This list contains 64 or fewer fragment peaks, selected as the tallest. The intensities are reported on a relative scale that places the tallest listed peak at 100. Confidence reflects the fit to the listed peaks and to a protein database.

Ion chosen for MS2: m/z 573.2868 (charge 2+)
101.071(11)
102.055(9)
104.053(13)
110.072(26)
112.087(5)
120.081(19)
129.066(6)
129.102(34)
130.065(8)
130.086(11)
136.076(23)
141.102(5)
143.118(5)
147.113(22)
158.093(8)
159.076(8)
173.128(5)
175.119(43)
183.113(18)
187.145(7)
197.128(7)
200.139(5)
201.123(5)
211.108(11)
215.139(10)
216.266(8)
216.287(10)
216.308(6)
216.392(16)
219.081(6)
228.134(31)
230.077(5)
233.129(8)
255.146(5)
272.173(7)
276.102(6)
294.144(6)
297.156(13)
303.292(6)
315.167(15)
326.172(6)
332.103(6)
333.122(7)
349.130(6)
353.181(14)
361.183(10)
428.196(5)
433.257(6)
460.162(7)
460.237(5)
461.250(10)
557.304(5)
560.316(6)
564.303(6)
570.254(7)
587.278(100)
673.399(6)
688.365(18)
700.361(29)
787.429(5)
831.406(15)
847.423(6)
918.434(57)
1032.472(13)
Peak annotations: 175.119 = y1; 361.183 = y3; 587.278 = y5; 294.144 = y5++; 700.361 = y6; 831.406 = y7; 918.434 = y8; 1032.472 = y9; 228.134 = b2; 315.167 = b3; 158.093 = y1-NH3; 570.254 = y5-NH3; 211.108 = b2-NH3; 297.156 = b3-H2O; 428.196 = b4-H2O; 200.139 = a2; 219.081 = int. SM; 333.122 = int. NSM; 102.055 = E immonium; 104.053 = M immonium; 112.087 = R-NH3 immonium
Hits:
1. LNSMLPEGER [99%]
Formula: C47H80N14O17S; Precursor error: +3.8 ppm; Bond coverage: 7 of 9; Protein match: BLOC-1-related complex subunit 5 (BORCS5, Q969J3); Position in protein: 173-182; Order not shown by the fragments: P6-E7, G8-E9

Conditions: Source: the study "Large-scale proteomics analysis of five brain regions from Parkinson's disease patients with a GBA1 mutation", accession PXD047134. Organism: Homo sapiens. Sample conditions: material: brain tissue; clinical group: idiopathic Parkinson's disease. Proteins were cut into peptides with trypsin. Recorded with HCD fragmentation (instrument: Q Exactive HF).